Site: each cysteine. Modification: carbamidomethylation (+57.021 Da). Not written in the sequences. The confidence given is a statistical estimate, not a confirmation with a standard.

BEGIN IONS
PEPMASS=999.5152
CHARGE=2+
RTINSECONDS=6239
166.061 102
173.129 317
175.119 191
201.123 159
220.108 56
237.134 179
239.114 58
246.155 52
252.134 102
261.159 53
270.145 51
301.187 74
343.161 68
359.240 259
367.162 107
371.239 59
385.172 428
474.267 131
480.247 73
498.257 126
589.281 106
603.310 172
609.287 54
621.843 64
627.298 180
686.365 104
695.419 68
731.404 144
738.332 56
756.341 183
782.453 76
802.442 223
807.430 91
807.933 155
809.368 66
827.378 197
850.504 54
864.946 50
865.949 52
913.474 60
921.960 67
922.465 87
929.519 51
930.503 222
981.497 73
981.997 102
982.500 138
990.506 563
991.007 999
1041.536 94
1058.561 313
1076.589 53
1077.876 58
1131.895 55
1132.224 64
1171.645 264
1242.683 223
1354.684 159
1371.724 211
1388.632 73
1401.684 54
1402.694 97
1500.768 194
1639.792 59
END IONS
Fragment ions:
ion	m/z
y1 +R	175.119
y2 +A	246.155
y3 +L	359.240
y4 +D	474.267
y5 +E	603.310
y6 +K	731.404
y7 +A	802.442
y8 +Q	930.503
y9 +Q	1058.561
y10 +L	1171.645
y11 +A	1242.683
y11²⁺	621.843
y12 +E	1371.724
y12²⁺	686.365
y13 +E	1500.768
y14²⁺ +L	807.430
y15²⁺ +D	864.946
y16²⁺ +N	921.960
b2 +[Acetyl]-LN	270.145
b3 +D	385.172
b4 +L	498.257
b5 +E	627.298
b6 +E	756.341
b7 +A	827.378
b14	1639.792
y8-NH3	913.474
y9-NH3	1041.536
b2-H2O	252.134
b3-H2O	367.162
b4-H2O	480.247
b5-H2O	609.287
b6-H2O	738.332
b7-H2O	809.368
precursor-H2O²⁺	990.506
precursor-NH3²⁺	991.007
NDL internal	343.161
y14²⁺ M+1	807.933
y16²⁺ M+1	922.465
Proposed peptide: [Acetyl]-LNDLEEALQQAKEDLAR
Assignment confidence: very strong, 99%
PTMs: acetylation on the N-terminus; Elemental formula: C84H140N24O32; Theoretical neutral mass: 1997.0065 Da; Error: +4.7 ppm; Cleavages seen: 16 of 16; Protein match: Keratin, type II cytoskeletal 2 epidermal (KRT2, P35908); Position in protein: 442-458; Protein's organism: Homo sapiens; Precursor neutral mass: 1997.016 Da; Order not shown by the fragments: none

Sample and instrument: Sampled organism(s): Homo sapiens. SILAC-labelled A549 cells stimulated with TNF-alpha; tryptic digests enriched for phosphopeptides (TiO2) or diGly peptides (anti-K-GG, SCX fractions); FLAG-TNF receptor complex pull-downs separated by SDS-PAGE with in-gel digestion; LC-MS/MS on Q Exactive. Sample details: strain: A549; material: cells; treatment: TNF-alpha; extract: FLAG-TNF receptor complex pull-down, in-gel digestion; method: SILAC labelling; fraction: 6. The digest was prepared with trypsin. Fragmentation = HCD.